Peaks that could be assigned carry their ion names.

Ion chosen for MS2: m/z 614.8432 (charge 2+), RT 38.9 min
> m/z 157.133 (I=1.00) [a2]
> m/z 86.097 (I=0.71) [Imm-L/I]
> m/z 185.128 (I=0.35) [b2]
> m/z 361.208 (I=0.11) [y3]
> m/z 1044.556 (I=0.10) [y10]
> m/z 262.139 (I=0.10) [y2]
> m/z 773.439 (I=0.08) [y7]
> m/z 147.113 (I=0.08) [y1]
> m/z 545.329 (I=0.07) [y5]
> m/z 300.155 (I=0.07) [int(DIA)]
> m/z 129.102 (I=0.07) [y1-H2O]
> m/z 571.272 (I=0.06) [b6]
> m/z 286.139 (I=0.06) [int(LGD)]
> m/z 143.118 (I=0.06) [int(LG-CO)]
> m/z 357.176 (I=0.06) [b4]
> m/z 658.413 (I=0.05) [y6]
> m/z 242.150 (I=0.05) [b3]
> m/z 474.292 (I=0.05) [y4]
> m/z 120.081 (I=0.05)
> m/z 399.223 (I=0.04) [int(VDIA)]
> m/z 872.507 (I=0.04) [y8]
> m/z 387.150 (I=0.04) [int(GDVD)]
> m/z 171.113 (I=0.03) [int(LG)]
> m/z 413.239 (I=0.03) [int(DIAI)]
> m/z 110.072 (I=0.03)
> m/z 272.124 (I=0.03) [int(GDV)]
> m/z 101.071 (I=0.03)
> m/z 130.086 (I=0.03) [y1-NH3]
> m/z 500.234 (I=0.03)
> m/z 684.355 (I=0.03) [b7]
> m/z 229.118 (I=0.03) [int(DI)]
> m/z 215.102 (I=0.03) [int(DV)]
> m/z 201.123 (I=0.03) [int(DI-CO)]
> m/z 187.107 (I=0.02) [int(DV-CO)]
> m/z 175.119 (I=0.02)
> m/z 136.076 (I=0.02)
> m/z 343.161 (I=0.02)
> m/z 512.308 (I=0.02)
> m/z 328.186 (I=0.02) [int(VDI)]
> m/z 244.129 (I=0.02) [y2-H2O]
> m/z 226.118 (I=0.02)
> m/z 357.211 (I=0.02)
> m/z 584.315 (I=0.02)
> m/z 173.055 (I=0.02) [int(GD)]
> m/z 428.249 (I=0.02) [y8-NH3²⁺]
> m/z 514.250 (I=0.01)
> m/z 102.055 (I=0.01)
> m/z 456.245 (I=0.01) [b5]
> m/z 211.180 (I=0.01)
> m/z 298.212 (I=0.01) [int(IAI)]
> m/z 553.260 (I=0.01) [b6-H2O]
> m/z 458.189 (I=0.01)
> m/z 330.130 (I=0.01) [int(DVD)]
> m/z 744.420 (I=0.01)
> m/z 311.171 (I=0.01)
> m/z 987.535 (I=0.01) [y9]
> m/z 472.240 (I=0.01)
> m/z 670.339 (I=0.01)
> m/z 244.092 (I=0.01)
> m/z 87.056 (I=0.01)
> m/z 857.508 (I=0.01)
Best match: ALGDVDIAIVDK (0.99)
Mods: none; Molecular formula: C54H93N13O19; Precursor error: +0.6 ppm; Explained intensity: 90%; Protein: Ribose-phosphate pyrophosphokinase (prs, B6EHH1); Organism: Aliivibrio salmonicida; Measured neutral mass: 1227.672 Da; Order taken from the database: A1-L2

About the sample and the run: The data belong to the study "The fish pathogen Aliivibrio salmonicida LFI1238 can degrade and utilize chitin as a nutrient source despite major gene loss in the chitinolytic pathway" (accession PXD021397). This one is from Aliivibrio salmonicida LFI1238. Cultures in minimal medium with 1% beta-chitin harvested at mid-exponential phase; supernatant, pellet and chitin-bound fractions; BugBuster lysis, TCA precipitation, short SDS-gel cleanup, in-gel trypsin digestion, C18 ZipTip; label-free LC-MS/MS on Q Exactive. Sample conditions: strain: LFI1238; medium: minimal medium with 1% beta-chitin as sole carbon source; time: mid-exponential phase. Digestion of the proteins employed trypsin. Note that the data were acquired on Q Exactive with HCD fragmentation.